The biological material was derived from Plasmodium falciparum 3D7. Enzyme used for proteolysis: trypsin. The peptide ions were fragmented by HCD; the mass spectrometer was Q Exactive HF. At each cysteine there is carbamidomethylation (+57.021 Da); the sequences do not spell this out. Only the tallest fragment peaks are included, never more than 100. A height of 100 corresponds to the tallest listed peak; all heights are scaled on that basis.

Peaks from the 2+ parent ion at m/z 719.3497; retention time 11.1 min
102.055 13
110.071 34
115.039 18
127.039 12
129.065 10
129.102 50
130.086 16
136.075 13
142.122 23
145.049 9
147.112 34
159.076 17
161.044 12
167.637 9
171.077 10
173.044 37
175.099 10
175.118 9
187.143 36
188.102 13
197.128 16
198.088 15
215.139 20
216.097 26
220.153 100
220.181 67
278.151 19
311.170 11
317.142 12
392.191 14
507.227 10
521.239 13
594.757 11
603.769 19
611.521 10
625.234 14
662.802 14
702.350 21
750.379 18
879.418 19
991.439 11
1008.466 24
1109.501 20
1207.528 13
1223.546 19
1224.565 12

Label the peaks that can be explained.
y1+ +K (147.11) | y2+ +M (278.15) | y3+ +N (392.19) | y4+ +E (521.24) | y6+ +TK (750.38) | y7+ +E (879.42) | y8+ +E (1008.47) | y9+ +T (1109.50) | y10+ +N (1223.55) | y11++ +T (662.80) | b2+ +IT (215.14) | y1-H2O+ (129.10) | y1-NH3+ (130.09) | y8-NH3+ (991.44) | y10-NH3++ (603.77) | b2-H2O+ (197.13) | b3-H2O+ (311.17) | a2+ (187.14) | TNT internal (317.14) | Imm-E (102.06)

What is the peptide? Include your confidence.
ITNTEETKENMK (99%)